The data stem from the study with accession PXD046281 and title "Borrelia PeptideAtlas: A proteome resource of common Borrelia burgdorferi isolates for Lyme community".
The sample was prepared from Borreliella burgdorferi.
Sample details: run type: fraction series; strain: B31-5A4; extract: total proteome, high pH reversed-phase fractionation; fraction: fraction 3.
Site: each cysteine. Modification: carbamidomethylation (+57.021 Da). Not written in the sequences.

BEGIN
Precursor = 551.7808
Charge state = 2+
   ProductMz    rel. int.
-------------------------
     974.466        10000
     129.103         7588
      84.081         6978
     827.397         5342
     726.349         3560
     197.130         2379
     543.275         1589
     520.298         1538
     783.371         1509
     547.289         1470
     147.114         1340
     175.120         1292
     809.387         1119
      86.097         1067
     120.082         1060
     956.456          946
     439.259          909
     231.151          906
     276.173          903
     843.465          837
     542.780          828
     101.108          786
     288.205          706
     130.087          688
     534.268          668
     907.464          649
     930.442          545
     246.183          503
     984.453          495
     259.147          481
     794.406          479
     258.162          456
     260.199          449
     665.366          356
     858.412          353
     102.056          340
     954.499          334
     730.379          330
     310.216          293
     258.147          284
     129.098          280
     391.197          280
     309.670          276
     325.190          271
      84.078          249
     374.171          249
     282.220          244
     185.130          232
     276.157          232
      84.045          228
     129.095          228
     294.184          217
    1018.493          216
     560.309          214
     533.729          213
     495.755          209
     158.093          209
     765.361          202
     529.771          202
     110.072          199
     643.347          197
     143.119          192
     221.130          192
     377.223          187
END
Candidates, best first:
1. KFLGM[Oxidation]DTFK: 0.90
Elemental formula: C51H79N11O14S
Monoisotopic mass: 1101.5529 Da
Explained intensity: 61%
Bond coverage: 4 of 8
Neutral mass: 1101.547 Da
Residues the ladder does not order: L3-T7
Peak assignments: K-17 immonium (84.081); L/I immonium (86.097); a1 (101.108); F immonium (120.082); y1-18 (129.103); y1-17 (130.087); y1 (147.114); b2-18 (258.162); b2-17 (259.147); b2 (276.173); y2 (294.184); y3-18 (377.223); parent-18^2 (542.780); parent-17^2 (543.275); b7 (809.387); y7 (827.397); b8 (956.456); y8 (974.466)